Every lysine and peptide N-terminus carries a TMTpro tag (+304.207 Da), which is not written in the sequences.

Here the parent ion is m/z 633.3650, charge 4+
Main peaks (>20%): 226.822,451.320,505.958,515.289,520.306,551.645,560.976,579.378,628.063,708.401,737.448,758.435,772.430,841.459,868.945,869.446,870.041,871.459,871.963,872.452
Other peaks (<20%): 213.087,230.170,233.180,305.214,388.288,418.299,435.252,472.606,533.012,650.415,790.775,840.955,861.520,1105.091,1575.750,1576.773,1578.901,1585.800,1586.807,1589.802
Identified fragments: y1 +K (451.32), y3 +GA (579.38), y4 +A (650.42), y5 +S (737.45), b6^2+ (708.40), b6^3+ (472.61), b7^2+ +Q (772.43), b7^3+ (515.29), b8^2+ +H (840.96), b8^3+ (560.98), whole tag (305.21), b8^2+ iso1 (841.46)
Proposed peptide: KREDFMQHISAGAK (prob. 0.99)
Elemental formula: C93[13C]21H187N25[15N]6O30S | Calculated monoisotopic mass: 2529.4307 Da | Matched intensity: 42% | Precursor neutral mass: 2529.431 Da

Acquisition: The sample originates from Bdellovibrio bacteriovorus HD100. Recorded for this sample: strain: HD100 and K-12 MG1655; material: cell pellet; genotype: wild type; medium: Ca/HEPES buffer. Digested with trypsin. The mass spectrometer was Orbitrap Fusion Lumos.